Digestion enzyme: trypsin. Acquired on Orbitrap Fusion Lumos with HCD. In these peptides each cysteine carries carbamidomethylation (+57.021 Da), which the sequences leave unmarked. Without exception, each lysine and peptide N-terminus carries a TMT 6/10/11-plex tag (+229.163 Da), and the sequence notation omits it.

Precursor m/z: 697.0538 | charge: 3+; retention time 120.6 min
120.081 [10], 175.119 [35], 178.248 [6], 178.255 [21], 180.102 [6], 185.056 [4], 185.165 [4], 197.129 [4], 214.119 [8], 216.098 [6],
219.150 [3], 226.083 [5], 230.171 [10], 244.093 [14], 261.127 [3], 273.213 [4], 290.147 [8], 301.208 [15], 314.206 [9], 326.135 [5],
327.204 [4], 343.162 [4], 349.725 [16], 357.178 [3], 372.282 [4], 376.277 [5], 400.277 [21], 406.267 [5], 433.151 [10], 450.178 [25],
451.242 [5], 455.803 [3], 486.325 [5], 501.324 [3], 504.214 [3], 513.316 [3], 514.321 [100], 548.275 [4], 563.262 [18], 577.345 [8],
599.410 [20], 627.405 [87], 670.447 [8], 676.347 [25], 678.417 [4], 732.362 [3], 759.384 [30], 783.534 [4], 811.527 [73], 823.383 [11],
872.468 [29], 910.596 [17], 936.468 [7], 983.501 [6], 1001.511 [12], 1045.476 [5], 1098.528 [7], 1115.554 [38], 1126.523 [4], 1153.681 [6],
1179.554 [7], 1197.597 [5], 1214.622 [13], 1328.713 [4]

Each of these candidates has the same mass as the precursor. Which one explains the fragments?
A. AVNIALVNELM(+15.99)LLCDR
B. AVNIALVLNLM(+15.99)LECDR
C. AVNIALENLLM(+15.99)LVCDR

(A)
Ion matches (b and y): 15 for A, 10 for B and 8 for C.

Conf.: very high, 99%
Fragment annotation:
514.321 b3
627.405 b4
811.527 b6
1115.554 y9-CH4SO
175.119 y1
759.384 y6-CH4SO
872.468 y7-CH4SO
450.178 y3
676.347 y5
400.277 b2
599.410 a4
563.262 y4
910.596 b7
301.208 b1
244.093 internal NE
1214.622 y10-CH4SO
1001.511 y8-CH4SO
823.383 y6
230.171 whole tag
433.151 y3-NH3
290.147 y2
214.119 internal VN
936.468 y7
1179.554 y9
216.098 internal NE-CO
1153.681 b9
226.083 internal NE-H2O
486.325 a3
372.282 a2
273.213 a1
327.204 internal VNI
343.162 internal VNE
783.534 a6
357.178 internal NEL
261.127 internal LM(+15.99)
504.214 internal NELM(+15.99)